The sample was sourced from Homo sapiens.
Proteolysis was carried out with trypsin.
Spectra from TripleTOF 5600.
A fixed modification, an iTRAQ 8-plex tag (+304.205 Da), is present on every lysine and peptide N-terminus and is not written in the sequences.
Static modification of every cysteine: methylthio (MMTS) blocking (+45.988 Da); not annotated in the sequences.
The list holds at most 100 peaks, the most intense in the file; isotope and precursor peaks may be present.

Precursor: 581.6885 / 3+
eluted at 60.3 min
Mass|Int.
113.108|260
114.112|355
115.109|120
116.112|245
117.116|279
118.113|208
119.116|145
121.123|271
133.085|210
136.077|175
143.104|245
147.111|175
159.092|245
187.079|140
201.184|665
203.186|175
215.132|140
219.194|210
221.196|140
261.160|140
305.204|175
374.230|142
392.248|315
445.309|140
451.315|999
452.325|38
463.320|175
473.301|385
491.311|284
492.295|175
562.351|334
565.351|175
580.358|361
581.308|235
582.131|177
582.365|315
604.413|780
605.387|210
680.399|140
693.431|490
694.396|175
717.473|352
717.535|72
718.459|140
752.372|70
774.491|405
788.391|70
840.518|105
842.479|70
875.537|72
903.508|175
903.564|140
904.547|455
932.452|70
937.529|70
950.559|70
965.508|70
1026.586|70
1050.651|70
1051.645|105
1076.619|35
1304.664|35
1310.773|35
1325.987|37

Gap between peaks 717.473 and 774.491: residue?
It works out to 57.018, which fits glycine (G) (residue mass 57.021).

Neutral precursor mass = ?
Using (m/z − 1.00728) × 3, the mass is 1742.044 Da.

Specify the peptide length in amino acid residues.
10 residues in total.

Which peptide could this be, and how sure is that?
1. SVLIGEFLEK (99%)

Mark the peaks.
113.108,reporter ion
114.112,reporter ion
115.109,reporter ion
116.112,reporter ion
117.116,reporter ion
118.113,reporter ion
119.116,reporter ion
121.123,reporter ion
392.248,b1
451.315,y1
463.320,a2
473.301,b2-H2O
491.311,b2
562.351,y2-H2O
693.431,y3
717.473,b4
774.491,b5
840.518,y4
1026.586,y6

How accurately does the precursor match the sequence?
Expected m/z 581.6886; deviation -0.2 ppm.

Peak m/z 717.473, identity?
The identity of the m/z 717.473 peak is b4: the first 4 residues (SVLI), charge 1+.

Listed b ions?
b1, b2, b4 and b5.